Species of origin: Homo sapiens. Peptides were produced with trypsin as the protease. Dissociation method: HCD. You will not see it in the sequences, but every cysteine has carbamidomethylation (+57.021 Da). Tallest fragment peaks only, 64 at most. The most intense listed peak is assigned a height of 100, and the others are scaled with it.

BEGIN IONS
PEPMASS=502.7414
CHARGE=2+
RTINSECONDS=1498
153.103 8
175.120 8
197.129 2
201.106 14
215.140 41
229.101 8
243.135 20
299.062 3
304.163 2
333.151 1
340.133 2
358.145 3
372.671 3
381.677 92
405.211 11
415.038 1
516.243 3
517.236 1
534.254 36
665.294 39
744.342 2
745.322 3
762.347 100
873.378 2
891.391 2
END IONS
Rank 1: LEPMETER - 99%
Chemical formula: C41H69N11O16S
Mass error: +3.8 ppm
Protein match: Zinc finger protein 263 (ZNF263, O14978)
Location: 158-165
Protein's organism: Homo sapiens
Observed mass: 1003.468 Da
Order not fixed by the main ion series: none
Peak assignments:
m/z 175.12: y(1)
m/z 201.11: PM-28 internal
m/z 215.14: a(2)
m/z 229.10: PM internal
m/z 243.14: b(2)
m/z 304.16: y(2)
m/z 333.15: y(5)^2
m/z 340.13: EPM-18 internal
m/z 358.15: EPM internal
m/z 372.67: y(6)-18^2
m/z 381.68: y(6)^2
m/z 405.21: y(3)
m/z 516.24: y(4)-18
m/z 534.25: y(4)
m/z 665.29: y(5)
m/z 744.34: y(6)-18
m/z 745.32: y(6)-17
m/z 762.35: y(6)
m/z 873.38: y(7)-18
m/z 891.39: y(7)